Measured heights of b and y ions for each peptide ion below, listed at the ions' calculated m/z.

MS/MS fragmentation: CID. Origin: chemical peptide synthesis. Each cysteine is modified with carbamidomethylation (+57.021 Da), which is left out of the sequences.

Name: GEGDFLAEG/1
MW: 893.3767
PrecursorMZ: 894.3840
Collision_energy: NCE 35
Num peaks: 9
359.120 4 b4
389.203 2 y4
506.188 4 b5
536.271 3 y5
619.272 36 b6
690.309 58 b7
708.320 3 y7
819.352 100 b8
837.362 4 y8

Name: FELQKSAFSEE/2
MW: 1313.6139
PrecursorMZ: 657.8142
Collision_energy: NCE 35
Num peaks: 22
277.103 26 y2
364.135 10 y3
367.198 2 b6(2+)
390.202 7 b3
399.187 3 y7(2+)
402.716 11 b7(2+)
463.217 2 y8(2+)
476.250 4 b8(2+)
511.203 26 y4
518.261 15 b4
519.766 20 b9(2+)
582.241 14 y5
584.288 100 b10(2+)
646.356 13 b5
669.273 7 y6
733.388 8 b6
797.368 27 y7
804.425 22 b7
925.426 14 y8
951.493 44 b8
1038.510 49 y9
1167.553 14 y10

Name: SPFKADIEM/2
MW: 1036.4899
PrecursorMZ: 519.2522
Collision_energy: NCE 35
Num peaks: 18
150.058 10 y1
185.092 4 b2
279.101 10 y2
332.160 4 b3
380.205 4 b7(2+)
392.185 3 y3
427.210 5 y7(2+)
444.727 61 b8(2+)
460.255 6 b4
475.736 17 y8(2+)
507.212 2 y4
531.293 3 b5
578.249 3 y5
646.320 8 b6
706.344 6 y6
759.404 45 b7
853.412 15 y7
888.446 100 b8

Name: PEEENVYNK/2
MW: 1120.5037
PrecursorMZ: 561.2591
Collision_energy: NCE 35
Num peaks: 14
227.103 25 b2
261.156 13 y2
356.145 16 b3
424.219 33 y3
485.188 13 b4
523.287 7 y4
599.231 6 b5
637.330 19 y5
698.299 24 b6
766.373 26 y6
861.362 9 b7
895.416 100 y7
975.405 6 b8
1024.458 26 y8

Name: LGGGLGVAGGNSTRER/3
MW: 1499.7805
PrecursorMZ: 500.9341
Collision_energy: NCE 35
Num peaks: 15
171.113 5 b2
228.134 2 b3
285.156 5 b4
398.240 14 b5
438.718 10 y8(2+)
455.261 3 b6
474.236 28 y9(2+)
523.771 12 y10(2+)
552.281 91 y11(2+)
554.330 4 b7
608.823 14 y12(2+)
625.367 2 b8
637.334 12 y13(2+)
665.845 88 y14(2+)
694.355 100 y15(2+)

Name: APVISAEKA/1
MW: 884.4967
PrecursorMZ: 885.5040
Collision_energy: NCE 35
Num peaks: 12
268.166 3 b3
347.193 2 y3
381.250 18 b4
418.230 8 y4
468.282 15 b5
505.262 24 y5
539.319 26 b6
618.346 31 y6
668.361 100 b7
717.414 3 y7
796.456 90 b8
814.467 17 y8

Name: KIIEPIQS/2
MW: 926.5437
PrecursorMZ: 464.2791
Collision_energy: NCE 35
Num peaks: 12
234.108 8 y2
242.186 2 b2
347.729 11 b6(2+)
355.270 15 b3
411.758 100 b7(2+)
444.245 29 y4
484.313 32 b4
573.288 12 y5
581.366 3 b5
686.372 1 y6
694.450 24 b6
822.508 15 b7

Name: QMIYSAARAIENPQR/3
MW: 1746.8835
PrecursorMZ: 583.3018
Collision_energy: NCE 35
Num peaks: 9
400.230 15 y3
496.753 15 b9(2+)
514.273 38 y4
527.791 31 y9(2+)
563.310 31 y10(2+)
606.826 100 y11(2+)
643.316 62 y5
688.357 100 y12(2+)
744.900 100 y13(2+)

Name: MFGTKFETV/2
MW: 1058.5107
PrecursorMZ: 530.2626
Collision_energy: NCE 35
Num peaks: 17
219.134 8 y2
279.116 32 b2
336.138 4 b3
348.177 2 y3
362.697 17 y6(2+)
437.185 5 b4
464.742 7 y8(2+)
471.723 28 b8(2+)
495.245 3 y4
565.280 3 b5
623.340 7 y5
712.349 4 b6
724.388 4 y6
781.409 100 y7
841.391 16 b7
928.477 18 y8
942.439 16 b8